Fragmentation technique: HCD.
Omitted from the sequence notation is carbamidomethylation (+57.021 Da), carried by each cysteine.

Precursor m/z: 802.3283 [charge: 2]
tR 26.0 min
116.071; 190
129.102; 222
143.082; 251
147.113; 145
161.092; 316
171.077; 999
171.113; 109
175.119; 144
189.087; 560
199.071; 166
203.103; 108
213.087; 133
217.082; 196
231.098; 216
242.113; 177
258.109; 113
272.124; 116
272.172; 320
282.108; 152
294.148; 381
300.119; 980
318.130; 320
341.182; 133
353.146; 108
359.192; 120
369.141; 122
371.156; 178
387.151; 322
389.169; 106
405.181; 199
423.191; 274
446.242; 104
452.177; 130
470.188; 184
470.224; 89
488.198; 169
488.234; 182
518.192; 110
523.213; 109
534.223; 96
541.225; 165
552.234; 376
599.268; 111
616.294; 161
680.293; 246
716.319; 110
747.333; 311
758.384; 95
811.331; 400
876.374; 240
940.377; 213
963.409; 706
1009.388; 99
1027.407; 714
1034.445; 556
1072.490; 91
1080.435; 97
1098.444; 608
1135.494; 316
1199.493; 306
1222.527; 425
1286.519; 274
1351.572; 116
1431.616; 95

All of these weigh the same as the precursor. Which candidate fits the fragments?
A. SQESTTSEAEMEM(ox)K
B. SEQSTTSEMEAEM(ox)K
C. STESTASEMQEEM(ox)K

Choice C, STESTASEMQEEM(ox)K. b and y ions matched in the spectrum: 3 for A, 4 for B and 13 for C.

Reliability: 0.99
Marked peaks: 129.102 = y1-H2O; 147.113 = y1; 161.092 = a2; 171.077 = b2-H2O; 189.087 = b2; 199.071 = internal-ES-H2O; 203.103 = internal-TE-CO; 213.087 = internal-TE-H2O; 217.082 = internal-ES; 231.098 = internal-TE; 258.109 = internal-QE; 294.148 = y2; 300.119 = b3-H2O; 318.130 = b3; 359.192 = y3-CH4SO; 387.151 = b4-H2O; 389.169 = internal-ESTA; 405.181 = y3-H2O; 423.191 = y3; 488.198 = b5-H2O; 488.234 = y4-CH4SO; 518.192 = internal-EMQE; 534.223 = y4-H2O; 552.234 = y4; 616.294 = y5-CH4SO; 680.293 = y5; 747.333 = y6-CH4SO; 811.331 = y6; 876.374 = y7-CH4SO; 940.377 = y7; 963.409 = y8-CH4SO; 1009.388 = y8-H2O; 1027.407 = y8; 1034.445 = y9-CH4SO; 1080.435 = y9-H2O; 1098.444 = y9; 1135.494 = y10-CH4SO; 1199.493 = y10; 1222.527 = y11-CH4SO; 1286.519 = y11; 1351.572 = y12-CH4SO